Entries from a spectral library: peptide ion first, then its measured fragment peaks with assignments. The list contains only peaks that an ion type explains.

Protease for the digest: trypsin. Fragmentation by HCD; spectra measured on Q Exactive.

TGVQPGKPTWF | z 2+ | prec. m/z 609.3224
101.072 | 26 immonium Q
120.082 | 28 immonium F
159.077 | 21 b2
159.092 | 34 immonium W
166.087 | 19 y1
240.135 | 10 b3-H2O
258.146 | 39 b3
283.178 | 14 int PGK
352.167 | 7 y2
358.210 | 5 a4
368.194 | 6 y6^2+
386.205 | 25 b4
471.748 | 31 y8-H2O^2+
481.279 | 6 int PGKPT
550.269 | 29 y4
667.358 | 24 int PGKPTW
735.385 | 6 y6
814.432 | 7 y7-H2O
832.439 | 100 y7
866.477 | 6 b9
943.469 | 15 y8-NH3
Match confidence: 0.99

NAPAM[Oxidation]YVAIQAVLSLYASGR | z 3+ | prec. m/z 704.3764
158.093 | 8 a2
171.113 | 7 int VA
175.120 | 14 y1
186.088 | 12 b2
200.104 | 9 int QA
201.124 | 11 int LS
232.142 | 16 y2
242.151 | 14 int IQ
313.188 | 10 int AIQ
319.174 | 13 y3
390.211 | 19 y4
553.276 | 68 y5
649.306 | 7 int PAM[Oxidation]YVA
666.361 | 34 y6
753.392 | 100 y7
763.347 | 15 b7
834.389 | 31 b8
848.465 | 9 y8-H2O
866.477 | 70 y8
947.465 | 12 b9
948.470 | 13 b9 iso1
965.553 | 28 y9
1036.579 | 28 y10
1075.522 | 9 b10
1146.569 | 13 b11
Match confidence: 0.98

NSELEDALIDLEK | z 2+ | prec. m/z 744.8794
129.103 | 100 y1-H2O
147.114 | 41 y1
174.088 | 18 a2
202.083 | 98 b2
300.157 | 57 int DAL
313.116 | 35 b3-H2O
331.127 | 50 b3
413.242 | 19 int DALI
444.212 | 15 b4
504.269 | 30 y4
617.354 | 23 y5
730.433 | 32 y6
801.474 | 16 y7
916.505 | 39 y8
1045.550 | 77 y9
1158.626 | 41 y10
1287.677 | 21 y11
Match confidence: 0.99